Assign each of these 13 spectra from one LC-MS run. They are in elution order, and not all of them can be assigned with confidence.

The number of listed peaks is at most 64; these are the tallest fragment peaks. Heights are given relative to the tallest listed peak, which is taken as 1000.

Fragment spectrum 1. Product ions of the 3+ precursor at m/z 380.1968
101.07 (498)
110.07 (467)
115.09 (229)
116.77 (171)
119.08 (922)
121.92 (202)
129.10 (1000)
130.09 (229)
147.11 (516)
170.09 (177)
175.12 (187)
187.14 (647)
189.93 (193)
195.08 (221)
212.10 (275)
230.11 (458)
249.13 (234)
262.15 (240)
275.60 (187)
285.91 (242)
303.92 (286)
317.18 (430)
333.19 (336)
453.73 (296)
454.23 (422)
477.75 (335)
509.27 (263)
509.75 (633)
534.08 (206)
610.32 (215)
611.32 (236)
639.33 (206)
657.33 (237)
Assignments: no ion series assigned
Peptide matches: unknown
Neutral mass: 1137.569 Da

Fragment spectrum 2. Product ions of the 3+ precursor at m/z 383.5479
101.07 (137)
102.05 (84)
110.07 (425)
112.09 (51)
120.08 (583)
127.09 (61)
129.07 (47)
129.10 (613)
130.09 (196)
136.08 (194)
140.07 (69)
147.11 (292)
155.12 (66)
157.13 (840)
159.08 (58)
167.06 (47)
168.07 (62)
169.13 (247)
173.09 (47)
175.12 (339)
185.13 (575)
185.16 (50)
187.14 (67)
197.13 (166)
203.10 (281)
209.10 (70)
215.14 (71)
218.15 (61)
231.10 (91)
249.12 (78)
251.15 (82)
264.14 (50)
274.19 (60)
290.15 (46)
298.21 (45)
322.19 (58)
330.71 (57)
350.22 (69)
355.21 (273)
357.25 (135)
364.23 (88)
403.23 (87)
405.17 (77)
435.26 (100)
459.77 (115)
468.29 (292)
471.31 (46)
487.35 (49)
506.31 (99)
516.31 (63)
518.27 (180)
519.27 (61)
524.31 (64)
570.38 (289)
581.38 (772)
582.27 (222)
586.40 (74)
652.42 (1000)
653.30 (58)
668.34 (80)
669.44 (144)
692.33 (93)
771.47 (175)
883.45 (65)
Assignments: no ion series assigned
Peptide matches: unassigned
Neutral mass: 1147.622 Da

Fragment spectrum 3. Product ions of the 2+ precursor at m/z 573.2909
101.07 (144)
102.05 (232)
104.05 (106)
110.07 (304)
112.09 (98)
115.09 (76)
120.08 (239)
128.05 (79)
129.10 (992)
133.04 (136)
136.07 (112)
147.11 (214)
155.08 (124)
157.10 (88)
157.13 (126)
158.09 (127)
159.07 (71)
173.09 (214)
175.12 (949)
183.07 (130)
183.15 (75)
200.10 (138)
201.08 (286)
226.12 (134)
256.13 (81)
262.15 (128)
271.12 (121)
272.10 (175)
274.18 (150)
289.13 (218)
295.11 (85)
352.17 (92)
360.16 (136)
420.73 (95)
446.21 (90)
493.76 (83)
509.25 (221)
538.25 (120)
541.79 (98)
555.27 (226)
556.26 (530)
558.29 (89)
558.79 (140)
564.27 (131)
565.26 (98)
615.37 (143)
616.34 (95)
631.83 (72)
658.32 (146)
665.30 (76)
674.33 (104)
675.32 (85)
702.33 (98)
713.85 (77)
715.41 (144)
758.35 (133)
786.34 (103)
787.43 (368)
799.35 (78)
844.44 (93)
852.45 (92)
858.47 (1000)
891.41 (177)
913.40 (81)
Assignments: no ion series assigned
Peptide matches: no reliable match
Neutral mass: 1144.567 Da

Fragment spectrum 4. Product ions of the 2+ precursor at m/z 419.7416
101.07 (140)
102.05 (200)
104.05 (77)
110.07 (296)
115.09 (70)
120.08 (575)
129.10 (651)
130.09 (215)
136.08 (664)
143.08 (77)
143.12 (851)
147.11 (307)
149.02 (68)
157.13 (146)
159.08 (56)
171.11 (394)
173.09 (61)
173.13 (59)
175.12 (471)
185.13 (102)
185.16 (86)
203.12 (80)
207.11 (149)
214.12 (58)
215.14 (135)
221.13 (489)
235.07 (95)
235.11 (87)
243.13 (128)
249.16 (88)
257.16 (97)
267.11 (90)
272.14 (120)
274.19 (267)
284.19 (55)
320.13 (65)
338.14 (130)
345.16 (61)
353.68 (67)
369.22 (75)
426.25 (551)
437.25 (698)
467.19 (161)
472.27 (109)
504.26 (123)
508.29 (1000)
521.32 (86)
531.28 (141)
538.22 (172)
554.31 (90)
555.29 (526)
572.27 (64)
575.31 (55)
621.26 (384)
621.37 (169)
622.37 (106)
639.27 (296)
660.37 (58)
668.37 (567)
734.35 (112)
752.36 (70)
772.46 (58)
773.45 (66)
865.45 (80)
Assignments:
102.05  imm. E
143.12  a2
171.11  b2
175.12  y1
284.19  b3
369.22  y3
426.25  y4
555.29  y5
668.37  y6
Peptide matches:
- AVIEGPPR (prob. 80%)
Neutral mass: 837.469 Da
Probable co-eluting peptide: AEHEATLAYVR, 3+, precursor 420.55. Ions: y2 274.19, b3 338.14, y3 437.25, b4 467.19, y4 508.29, y5 621.37, b6 639.27, b7 752.36

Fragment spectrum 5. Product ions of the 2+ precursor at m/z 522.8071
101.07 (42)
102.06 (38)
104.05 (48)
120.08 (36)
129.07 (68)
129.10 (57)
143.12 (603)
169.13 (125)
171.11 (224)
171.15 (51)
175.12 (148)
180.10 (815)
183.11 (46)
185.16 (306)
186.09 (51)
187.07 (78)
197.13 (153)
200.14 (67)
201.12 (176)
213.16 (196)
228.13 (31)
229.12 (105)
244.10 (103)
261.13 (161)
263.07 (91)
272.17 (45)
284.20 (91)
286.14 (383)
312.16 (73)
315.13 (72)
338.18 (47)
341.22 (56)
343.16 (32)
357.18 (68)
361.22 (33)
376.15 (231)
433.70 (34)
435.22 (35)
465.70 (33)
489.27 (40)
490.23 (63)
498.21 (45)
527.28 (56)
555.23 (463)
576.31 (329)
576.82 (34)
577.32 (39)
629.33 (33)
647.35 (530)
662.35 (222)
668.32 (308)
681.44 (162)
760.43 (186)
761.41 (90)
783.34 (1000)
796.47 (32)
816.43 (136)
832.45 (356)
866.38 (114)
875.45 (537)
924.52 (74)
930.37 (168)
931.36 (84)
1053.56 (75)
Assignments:
129.10  y1-H2O
185.16  a2
213.16  b2
284.20  b3
435.22  y5
662.35  y8
761.41  y9
832.45  y10
Peptide matches:
- LVAVGGLSGSGK (prob. 65%)
Neutral mass: 1043.600 Da
Probable co-eluting peptide: LM[Oxidation]DIGC[Carbamidomethyl]YR, 2+, precursor 522.23. Ions: y1 175.12, b2 261.13, y2 338.18, b3 376.15, y3 498.21, y4 555.23, y5 668.32, y6 783.34, y7 930.37

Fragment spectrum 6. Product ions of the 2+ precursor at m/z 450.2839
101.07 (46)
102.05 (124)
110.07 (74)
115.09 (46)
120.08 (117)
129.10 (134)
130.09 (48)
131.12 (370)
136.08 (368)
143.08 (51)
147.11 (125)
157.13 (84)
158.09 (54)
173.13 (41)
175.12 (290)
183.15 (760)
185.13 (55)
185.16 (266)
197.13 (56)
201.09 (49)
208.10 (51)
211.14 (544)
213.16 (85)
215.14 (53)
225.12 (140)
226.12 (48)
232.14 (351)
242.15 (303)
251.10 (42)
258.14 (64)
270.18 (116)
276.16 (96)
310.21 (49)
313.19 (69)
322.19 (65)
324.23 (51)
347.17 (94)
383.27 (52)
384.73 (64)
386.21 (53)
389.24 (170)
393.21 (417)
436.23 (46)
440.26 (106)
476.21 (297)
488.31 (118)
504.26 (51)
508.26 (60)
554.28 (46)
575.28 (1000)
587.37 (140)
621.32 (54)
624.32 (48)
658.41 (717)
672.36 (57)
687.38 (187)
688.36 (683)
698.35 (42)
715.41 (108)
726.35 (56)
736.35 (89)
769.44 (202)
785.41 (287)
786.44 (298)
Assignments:
101.07  imm. Q
102.05  imm. E
129.10  y1-H2O
130.09  y1-NH3
147.11  y1
225.12  b2-NH3
242.15  b2
258.14  y2-H2O
270.18  internal-AVV
276.16  y2
313.19  b3
383.27  internal-AVVL
384.73  y7-H2O(2+)
389.24  y3
488.31  y4
587.37  y5
658.41  y6
769.44  y7-NH3
Peptide matches:
- LQAVVLEK (prob. 95%)
Intensity explained: 25%; Neutral mass: 898.553 Da
Probable co-eluting peptide: LPIVEDGR, 2+, precursor 449.75. Ions: y1 175.12, b2 211.14, y2 232.14, b3 324.23, y3 347.17, y4 476.21, y5 575.28, y6 688.36, y7 785.41

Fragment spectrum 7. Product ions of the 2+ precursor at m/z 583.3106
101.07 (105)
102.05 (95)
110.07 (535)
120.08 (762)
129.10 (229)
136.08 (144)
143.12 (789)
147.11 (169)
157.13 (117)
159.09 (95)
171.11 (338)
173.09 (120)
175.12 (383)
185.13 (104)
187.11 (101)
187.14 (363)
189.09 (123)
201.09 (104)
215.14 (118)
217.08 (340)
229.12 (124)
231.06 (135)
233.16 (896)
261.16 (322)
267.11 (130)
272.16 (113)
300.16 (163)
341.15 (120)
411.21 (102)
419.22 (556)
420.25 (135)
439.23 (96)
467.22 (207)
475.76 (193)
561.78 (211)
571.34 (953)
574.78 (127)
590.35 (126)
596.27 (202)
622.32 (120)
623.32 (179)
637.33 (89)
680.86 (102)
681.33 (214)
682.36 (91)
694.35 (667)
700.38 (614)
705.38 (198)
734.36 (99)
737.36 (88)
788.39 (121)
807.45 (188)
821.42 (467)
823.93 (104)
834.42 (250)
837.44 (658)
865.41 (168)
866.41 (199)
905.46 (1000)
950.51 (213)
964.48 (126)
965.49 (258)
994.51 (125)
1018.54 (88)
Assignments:
102.05  imm. E
129.10  y1-H2O
136.08  imm. Y
147.11  y1
261.16  y2
705.38  b6
834.42  b7
905.46  b8
965.49  y8
Peptide matches:
- SIYDIIEANK (prob. 30%)
Neutral mass: 1164.607 Da

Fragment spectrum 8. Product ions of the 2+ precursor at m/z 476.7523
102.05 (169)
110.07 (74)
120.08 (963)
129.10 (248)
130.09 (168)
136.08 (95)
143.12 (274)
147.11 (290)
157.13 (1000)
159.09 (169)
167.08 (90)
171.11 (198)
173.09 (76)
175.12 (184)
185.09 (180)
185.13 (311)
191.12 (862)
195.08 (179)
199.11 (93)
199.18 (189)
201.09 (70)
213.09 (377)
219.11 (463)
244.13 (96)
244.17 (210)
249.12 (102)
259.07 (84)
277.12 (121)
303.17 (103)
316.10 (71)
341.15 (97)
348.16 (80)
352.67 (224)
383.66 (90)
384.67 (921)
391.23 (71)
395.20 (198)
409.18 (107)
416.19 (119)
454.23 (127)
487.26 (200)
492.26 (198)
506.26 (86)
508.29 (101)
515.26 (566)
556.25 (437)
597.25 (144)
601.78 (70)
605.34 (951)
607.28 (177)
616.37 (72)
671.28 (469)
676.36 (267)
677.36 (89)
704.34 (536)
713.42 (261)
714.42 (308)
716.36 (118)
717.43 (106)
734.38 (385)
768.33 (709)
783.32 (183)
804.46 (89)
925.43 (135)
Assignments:
102.05  imm. E
120.08  imm. F
136.08  imm. Y
175.12  y1
191.12  a2
219.11  b2
303.17  y5(2+)
348.16  b3
395.20  y3
508.29  y4
605.34  y5
716.36  y6-H2O
734.38  y6
Peptide matches:
- AFEPLGYR (prob. 70%)
Neutral mass: 951.490 Da

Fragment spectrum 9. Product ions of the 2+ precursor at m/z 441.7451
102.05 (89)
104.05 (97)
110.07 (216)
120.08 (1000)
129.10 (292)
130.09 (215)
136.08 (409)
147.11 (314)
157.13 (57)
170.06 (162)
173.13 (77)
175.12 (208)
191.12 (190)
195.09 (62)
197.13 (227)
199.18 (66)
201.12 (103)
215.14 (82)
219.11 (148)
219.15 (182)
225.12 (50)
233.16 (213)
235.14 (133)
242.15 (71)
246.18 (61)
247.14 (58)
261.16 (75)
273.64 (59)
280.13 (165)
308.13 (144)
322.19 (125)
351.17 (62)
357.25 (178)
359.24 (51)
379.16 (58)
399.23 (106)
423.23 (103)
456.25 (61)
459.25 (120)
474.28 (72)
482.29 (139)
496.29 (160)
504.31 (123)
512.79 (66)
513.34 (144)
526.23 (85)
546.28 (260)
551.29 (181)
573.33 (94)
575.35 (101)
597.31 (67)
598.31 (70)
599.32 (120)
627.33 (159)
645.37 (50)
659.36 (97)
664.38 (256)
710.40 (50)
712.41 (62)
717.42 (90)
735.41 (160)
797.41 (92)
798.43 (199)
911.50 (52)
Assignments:
120.08  imm. F
175.12  y1
191.12  a2
219.11  b2
322.19  y2
423.23  y3
551.29  y4
664.38  y5
735.41  y6
Peptide matches:
- FALQTFR (prob. 95%)
Intensity explained: 26%; Neutral mass: 881.476 Da
Probable co-eluting peptide: LREPMILGHEIAGTVK, 4+, precursor 441.75. Ions: y1 147.11, y2 246.18, b3 399.23, b4 496.29, b5 627.33, y7 717.42, y9 911.50

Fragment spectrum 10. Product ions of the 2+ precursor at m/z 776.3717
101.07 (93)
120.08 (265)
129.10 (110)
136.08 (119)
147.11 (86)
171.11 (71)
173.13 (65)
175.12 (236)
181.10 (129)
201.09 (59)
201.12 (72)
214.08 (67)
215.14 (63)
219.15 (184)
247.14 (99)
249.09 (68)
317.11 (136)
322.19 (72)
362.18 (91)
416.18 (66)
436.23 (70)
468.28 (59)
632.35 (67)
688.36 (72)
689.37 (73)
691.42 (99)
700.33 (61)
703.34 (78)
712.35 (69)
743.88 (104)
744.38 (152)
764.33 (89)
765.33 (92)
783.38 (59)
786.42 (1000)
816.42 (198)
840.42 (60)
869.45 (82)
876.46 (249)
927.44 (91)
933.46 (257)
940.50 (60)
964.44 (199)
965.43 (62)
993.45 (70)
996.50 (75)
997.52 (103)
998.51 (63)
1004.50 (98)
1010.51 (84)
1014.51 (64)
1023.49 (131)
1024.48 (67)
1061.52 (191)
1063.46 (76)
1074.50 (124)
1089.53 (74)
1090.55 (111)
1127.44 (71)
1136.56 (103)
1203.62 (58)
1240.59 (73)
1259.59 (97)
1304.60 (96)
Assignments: no ion series assigned
Peptide matches: unidentified
Neutral mass: 1550.729 Da
A peptide near this m/z would explain some peaks: VFDQGAM[Oxidation]PGPVNFR, 2+, precursor 775.87. Ions: y1 175.12, b2 247.14, y2 322.19, y5 632.35, b7 765.33, y7 786.42, y8 933.46, y9 1004.50, y10 1061.52, y12 1304.60

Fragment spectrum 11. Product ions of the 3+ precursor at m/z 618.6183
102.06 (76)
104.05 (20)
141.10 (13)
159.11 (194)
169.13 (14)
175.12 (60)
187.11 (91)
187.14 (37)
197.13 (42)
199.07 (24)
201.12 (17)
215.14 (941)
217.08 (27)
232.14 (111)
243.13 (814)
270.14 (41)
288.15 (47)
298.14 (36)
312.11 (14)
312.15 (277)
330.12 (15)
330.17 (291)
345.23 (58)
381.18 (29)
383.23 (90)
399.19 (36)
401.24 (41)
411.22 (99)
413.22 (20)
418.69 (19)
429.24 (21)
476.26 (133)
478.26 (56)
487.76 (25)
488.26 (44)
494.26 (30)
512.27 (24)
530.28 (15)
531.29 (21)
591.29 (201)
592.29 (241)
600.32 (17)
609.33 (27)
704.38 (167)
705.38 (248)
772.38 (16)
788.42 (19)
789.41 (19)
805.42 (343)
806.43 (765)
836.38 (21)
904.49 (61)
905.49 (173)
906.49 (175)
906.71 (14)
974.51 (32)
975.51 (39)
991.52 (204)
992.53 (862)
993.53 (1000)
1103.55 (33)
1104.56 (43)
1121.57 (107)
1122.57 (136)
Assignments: no ion series assigned
Peptide matches: unidentified
Neutral mass: 1852.833 Da
A peptide near this m/z would explain some peaks: LESVTLDMLGR, 2+, precursor 617.33. Ions: y1 175.12, y2 232.14, b2 243.13, b3 330.17, y3 345.23, b4 429.24, y4 476.26, b5 530.28, y5 591.29, y6 704.38, y7 805.42, y8 904.49, y9 991.52

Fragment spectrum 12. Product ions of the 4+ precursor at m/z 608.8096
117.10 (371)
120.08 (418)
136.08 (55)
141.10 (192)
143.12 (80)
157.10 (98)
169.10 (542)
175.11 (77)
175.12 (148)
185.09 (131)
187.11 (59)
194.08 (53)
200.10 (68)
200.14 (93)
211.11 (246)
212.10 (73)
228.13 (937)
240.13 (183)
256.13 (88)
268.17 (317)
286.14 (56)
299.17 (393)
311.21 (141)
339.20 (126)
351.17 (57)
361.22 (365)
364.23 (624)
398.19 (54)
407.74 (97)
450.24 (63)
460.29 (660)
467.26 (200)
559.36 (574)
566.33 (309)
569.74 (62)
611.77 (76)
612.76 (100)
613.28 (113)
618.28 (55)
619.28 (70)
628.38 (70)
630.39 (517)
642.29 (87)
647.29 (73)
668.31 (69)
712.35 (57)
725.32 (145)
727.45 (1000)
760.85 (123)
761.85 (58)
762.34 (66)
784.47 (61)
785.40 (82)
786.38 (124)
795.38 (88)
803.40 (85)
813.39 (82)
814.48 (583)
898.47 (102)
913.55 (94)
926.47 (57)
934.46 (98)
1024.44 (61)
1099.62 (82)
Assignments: no ion series assigned
Peptide matches: no confident match
Neutral mass: 2431.209 Da

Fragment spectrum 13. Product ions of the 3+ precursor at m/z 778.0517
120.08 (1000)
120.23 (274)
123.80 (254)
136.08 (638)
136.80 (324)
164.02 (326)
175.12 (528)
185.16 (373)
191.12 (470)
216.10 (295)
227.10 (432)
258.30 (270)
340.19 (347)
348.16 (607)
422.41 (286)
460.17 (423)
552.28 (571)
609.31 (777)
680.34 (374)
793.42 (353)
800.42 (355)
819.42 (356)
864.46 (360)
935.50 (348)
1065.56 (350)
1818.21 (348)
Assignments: no ion series assigned
Peptide matches: not identified
Neutral mass: 2331.133 Da

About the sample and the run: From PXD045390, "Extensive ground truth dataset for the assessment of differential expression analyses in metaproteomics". Cleaved with trypsin. Which instrument and fragmentation? Orbitrap Exploris 480 and HCD.